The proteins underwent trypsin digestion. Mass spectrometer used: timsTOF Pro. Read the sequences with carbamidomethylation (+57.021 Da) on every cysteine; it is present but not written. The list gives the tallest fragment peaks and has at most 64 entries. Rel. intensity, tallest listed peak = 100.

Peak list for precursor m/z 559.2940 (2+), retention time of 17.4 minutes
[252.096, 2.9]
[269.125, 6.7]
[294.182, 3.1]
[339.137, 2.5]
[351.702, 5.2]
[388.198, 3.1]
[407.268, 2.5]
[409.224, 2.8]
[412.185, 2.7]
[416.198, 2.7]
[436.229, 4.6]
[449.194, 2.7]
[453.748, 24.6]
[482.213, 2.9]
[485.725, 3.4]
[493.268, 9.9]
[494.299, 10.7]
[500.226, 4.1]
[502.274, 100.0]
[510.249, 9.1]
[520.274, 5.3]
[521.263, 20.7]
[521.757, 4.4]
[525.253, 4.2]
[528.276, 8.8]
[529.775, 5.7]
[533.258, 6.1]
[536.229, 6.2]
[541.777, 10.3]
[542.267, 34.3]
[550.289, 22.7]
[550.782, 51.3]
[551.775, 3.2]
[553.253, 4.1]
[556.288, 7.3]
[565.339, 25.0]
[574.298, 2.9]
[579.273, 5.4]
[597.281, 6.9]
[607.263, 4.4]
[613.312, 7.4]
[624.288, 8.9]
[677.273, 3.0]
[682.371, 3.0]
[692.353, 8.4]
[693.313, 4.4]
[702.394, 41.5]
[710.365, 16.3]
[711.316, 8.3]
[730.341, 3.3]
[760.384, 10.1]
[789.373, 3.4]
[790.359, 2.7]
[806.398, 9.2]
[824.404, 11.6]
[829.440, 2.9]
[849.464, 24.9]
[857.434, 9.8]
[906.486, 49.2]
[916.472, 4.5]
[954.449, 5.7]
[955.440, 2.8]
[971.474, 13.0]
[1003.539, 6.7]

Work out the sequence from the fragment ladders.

Given a precursor m/z of 559.2940 and a charge of 2+, the neutral mass equals 1116.573 Da.

y-ion ladder, read starting at the C-terminus, from H2O plus a proton (19.018):
y2 294.182: +275.164 = maybe F + K; order not shown
y3 407.268: +113.086 = L/I
y4 494.299: +87.031 = S
y5 565.339: +71.040 = A
y6 702.394: +137.055 = H
y7 849.464: +147.070 = F
y8 906.486: +57.022 = G
y9 1003.539: +97.053 = P
Subtract the last y ion from the whole peptide (MH+): 114.04 = N

b-ion series, N-terminus onward, starting at 1.007 (a proton):
b(n) 269.125: +268.118 = maybe H + M; order not shown
b(n) 416.198: +147.073 = F
b(n) 553.253: +137.055 = H
b(n) 624.288: +71.035 = A
b(n) 711.316: +87.028 = S
b(n) 824.404: +113.088 = L/I
b(n) 971.474: +147.070 = F
The gap from the last b ion to the whole peptide (MH+, less water) is 128.10, which corresponds to K

Record: peptide NPGFHASLFK, matched; mass 1116.572 Da, calculated. The ladders do not distinguish L from I.

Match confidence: very high, 99%
Matched peaks: 252.096 b3-NH3+, 269.125 b3+, 294.182 y2+, 351.702 y6++, 388.198 a4+, 407.268 y3+, 409.224 int(HASL), 416.198 b4+, 453.748 y8++, 493.268 y9-H2O++, 494.299 y4+, 502.274 y9++, 510.249 int(PGFHA), 536.229 b5-NH3+, 550.289 p-H2O++, 550.782 p-NH3++, 553.253 b5+, 565.339 y5+, 597.281 int(PGFHAS), 607.263 b6-NH3+, 624.288 b6+, 693.313 b7-H2O+, 702.394 y6+, 711.316 b7+, 806.398 b8-H2O+, 824.404 b8+, 849.464 y7+, 906.486 y8+, 954.449 b9-NH3+, 971.474 b9+, 1003.539 y9+